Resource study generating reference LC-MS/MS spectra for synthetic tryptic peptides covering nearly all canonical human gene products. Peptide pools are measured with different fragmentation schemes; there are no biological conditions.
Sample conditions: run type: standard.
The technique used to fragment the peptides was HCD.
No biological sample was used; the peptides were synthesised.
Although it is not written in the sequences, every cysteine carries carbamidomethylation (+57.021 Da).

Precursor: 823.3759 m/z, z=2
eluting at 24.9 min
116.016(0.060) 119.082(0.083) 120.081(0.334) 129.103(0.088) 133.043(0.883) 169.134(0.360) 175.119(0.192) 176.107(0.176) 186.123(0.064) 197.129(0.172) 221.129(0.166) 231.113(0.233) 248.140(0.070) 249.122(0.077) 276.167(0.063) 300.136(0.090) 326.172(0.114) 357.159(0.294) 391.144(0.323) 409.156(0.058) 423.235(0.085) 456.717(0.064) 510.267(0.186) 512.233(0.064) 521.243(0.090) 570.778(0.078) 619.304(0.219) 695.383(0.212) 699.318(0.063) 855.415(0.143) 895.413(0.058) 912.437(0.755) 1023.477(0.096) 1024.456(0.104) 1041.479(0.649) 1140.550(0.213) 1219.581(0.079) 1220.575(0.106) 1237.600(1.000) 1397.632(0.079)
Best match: FTCPVEGCGKSFTR
Match confidence: near certain, 99%
Calculated monoisotopic mass: 1644.7388 Da
Mass error: -1.0 ppm
Order not fixed by the main ion series: F1-T2, G9-K10
Interpreted peaks:
116.016(0.060) [unknown] 119.082(0.083) [unknown] 120.081(0.334) [imm(F)] 129.103(0.088) [unknown] 133.043(0.883) [imm(C(cam))] 169.134(0.360) [internal-PV-CO] 175.119(0.192) [y1] 176.107(0.176) [unknown] 186.123(0.064) [internal-GK] 197.129(0.172) [internal-PV] 221.129(0.166) [a2] 231.113(0.233) [b2-H2O] 248.140(0.070) [unknown] 249.122(0.077) [b2] 276.167(0.063) [y2] 300.136(0.090) [unknown] 326.172(0.114) [internal-PVE] 357.159(0.294) [internal-CPV] 391.144(0.323) [b3-H2O] 409.156(0.058) [b3] 423.235(0.085) [y3] 456.717(0.064) [y8(2+)] 510.267(0.186) [y4] 512.233(0.064) [y9-H2O(2+)] 521.243(0.090) [y9(2+)] 570.778(0.078) [y10(2+)] 619.304(0.219) [y11(2+)] 695.383(0.212) [y6] 699.318(0.063) [y12(2+)] 855.415(0.143) [y7] 895.413(0.058) [y8-NH3] 912.437(0.755) [y8] 1023.477(0.096) [y9-H2O] 1024.456(0.104) [y9-NH3] 1041.479(0.649) [y9] 1140.550(0.213) [y10] 1219.581(0.079) [y11-H2O] 1220.575(0.106) [y11-NH3] 1237.600(1.000) [y11] 1397.632(0.079) [y12]